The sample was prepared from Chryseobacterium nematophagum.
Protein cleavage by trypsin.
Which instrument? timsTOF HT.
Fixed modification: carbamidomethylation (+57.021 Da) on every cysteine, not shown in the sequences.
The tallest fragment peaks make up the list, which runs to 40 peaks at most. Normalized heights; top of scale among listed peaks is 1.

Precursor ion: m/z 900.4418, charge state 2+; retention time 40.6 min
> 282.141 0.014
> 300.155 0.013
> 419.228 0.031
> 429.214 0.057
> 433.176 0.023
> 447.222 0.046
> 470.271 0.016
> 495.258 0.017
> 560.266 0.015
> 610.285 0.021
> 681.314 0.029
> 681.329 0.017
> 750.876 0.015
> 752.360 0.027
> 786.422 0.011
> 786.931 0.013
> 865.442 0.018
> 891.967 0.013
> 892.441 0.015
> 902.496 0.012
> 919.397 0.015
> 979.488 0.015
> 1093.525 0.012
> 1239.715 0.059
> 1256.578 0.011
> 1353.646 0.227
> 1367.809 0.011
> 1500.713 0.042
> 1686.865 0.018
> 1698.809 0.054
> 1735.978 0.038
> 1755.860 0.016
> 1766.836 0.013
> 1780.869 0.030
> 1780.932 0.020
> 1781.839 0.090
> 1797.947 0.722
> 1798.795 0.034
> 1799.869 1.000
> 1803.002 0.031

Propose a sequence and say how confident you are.
TPTFPYNNLAADYNAK
How sure: 99%

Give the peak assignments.
precursor: 1799.869
y12: 1353.646
b4-H2O: 429.214
y15: 1698.809
b4: 447.222
y13: 1500.713
a4: 419.228
y6: 681.314
y7: 752.360
y5: 610.285
y8: 865.442
y4: 495.258
y9: 979.488
b3-H2O: 282.141
b3: 300.155
y10: 1093.525
y11: 1256.578

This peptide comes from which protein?
Alkaline phosphatase family protein (D1632_07150, A0A3M7LBP6), residues 248 to 263.